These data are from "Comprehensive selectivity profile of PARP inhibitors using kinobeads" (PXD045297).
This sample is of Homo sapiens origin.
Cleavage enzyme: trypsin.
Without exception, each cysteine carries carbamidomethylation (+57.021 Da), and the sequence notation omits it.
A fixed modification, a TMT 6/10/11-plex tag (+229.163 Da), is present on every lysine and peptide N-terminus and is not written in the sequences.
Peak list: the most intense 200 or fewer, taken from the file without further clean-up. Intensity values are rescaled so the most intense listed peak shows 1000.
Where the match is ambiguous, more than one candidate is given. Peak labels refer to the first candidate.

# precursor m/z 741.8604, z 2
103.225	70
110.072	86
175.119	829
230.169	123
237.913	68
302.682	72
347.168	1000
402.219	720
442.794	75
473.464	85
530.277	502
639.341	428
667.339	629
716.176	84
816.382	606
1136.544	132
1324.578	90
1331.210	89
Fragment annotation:
y1 +R: 175.12
y3 +GD: 347.17
y8: 816.38
b2 +GD: 402.22
b3 +Q: 530.28
b4 +H: 667.34
b9: 1136.54
a4: 639.34
Imm-H: 110.07
intact tag: 230.17
Peptide matches:
1) GDQHPGSIDGDR (90%)
Modifications: only the fixed ones
Theoretical neutral mass: 1481.7062 Da
Mass error: +0.0 ppm
Share of listed intensity explained: 89%
Protein match: Non-receptor tyrosine-protein kinase TNK1 (TNK1, Q13470)
Species: Homo sapiens
Precursor neutral mass: 1481.706 Da
Residues the ladder does not order: G1-D2, P5-D9, G10-D11